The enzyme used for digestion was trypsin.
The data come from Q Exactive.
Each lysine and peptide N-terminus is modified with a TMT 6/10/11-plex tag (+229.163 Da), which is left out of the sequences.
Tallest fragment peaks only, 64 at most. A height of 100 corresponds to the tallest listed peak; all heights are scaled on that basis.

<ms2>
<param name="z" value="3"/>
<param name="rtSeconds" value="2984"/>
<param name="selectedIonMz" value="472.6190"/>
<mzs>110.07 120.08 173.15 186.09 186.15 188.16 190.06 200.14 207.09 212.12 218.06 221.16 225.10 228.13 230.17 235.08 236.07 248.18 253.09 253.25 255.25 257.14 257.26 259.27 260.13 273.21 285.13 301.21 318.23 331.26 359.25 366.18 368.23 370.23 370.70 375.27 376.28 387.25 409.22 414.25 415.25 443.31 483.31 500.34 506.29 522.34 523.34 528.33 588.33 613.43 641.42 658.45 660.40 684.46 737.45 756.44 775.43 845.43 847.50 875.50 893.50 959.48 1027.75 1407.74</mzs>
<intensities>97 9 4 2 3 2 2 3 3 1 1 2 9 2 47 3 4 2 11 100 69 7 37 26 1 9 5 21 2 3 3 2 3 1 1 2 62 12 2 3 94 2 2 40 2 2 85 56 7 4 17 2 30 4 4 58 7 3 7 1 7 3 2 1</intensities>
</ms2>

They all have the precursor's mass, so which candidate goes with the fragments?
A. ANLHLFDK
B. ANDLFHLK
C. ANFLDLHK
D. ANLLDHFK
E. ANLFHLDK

Answer: D

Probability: 0.99
Assigned peaks:
110.07,Imm-H
120.08,Imm-F
200.14,int. NL-CO
225.10,int. DH-CO
228.13,int. NL
230.17,tag ion
253.09,int. DH
257.14,int. HF-CO
273.21,a1
285.13,int. HF
301.21,b1
359.25,y1-NH3
366.18,int. LDH
376.28,y1
387.25,a2
415.25,b2
500.34,a3
523.34,y2
528.33,b3
613.43,a4
641.42,b4
660.40,y3
756.44,b5
775.43,y4
875.50,b6-H2O
893.50,b6